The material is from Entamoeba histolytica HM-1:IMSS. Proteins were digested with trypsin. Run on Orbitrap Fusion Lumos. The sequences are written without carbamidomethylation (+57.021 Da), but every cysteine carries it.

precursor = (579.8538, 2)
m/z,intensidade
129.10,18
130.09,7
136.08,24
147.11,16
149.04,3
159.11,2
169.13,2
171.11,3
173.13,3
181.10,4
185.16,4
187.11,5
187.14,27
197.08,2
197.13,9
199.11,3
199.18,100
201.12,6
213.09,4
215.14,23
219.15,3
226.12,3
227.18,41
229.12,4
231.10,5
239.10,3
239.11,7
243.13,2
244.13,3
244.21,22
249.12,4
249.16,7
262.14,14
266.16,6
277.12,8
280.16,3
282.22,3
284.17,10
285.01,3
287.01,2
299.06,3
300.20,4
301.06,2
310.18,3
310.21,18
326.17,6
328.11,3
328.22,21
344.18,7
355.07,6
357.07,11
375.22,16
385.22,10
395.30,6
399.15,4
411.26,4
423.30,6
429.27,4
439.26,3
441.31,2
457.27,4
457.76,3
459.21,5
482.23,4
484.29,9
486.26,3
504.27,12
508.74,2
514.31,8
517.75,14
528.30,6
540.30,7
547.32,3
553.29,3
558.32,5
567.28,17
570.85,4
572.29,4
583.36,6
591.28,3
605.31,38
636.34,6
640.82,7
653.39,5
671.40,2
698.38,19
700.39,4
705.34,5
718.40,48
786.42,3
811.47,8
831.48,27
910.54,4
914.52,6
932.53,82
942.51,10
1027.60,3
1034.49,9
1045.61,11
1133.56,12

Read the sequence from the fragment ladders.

Converting the precursor at m/z 579.8538 (2+) to neutral mass gives 1157.693 Da.

Start at 19.018 (water plus a proton) and follow the y series from the C-terminus:
y1 147.11: +128.09 = K
y2 262.14: +115.03 = D
y3 375.22: +113.08 = L/I
y4 504.27: +129.05 = E
y5 605.31: +101.04 = T
y6 718.40: +113.09 = L/I
y7 831.48: +113.08 = L/I
y8 932.53: +101.05 = T
y9 1045.61: +113.08 = L/I
From the final y ion to the whole peptide (MH+): 113.09 = L/I

b ions, from the N-terminus, starting at a proton (1.007):
b2 227.18: +226.17 = a gap consistent with L/I + L/I
b3 328.22: +101.04 = T
b4 441.31: +113.09 = L/I

The match is LLTLLTELDK (calculated mass 1157.691 Da). The mass differences alone cannot distinguish L from I.

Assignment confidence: 99%
Annotated peaks: 129.10 is y1-H2O, 130.09 is y1-NH3, 147.11 is y1, 187.14 is int LT-CO, 197.13 is int LT-H2O, 199.18 is a2, 201.12 is int LD-CO, 213.09 is int TE-H2O, 215.14 is int LT, 227.18 is b2, 229.12 is int LD, 231.10 is int TE, 243.13 is int EL, 244.13 is y2-H2O, 262.14 is y2, 310.21 is b3-H2O, 326.17 is int LTE-H2O, 328.22 is b3, 344.18 is int LTE, 375.22 is y3, 423.30 is b4-H2O, 429.27 is int TLLT, 441.31 is b4, 457.27 is int LLTE, 457.76 is y8-H2O^2, 459.21 is int TELD, 486.26 is y4-H2O, 504.27 is y4, 514.31 is y9-H2O^2, 570.85 is p-H2O^2, 605.31 is y5, 700.39 is y6-H2O, 718.40 is y6, 831.48 is y7, 914.52 is y8-H2O, 932.53 is y8, 1027.60 is y9-H2O, 1045.61 is y9
Likely interfering peptide: LKHEQPDDAVFEVIDVVTHK (4+), giving 284.17 is y2, 385.22 is y3, 484.29 is y4, 583.36 is y5, 636.34 is b5, 698.38 is y6, 811.47 is y7, 910.54 is y8, 1034.49 is b9, 1133.56 is b10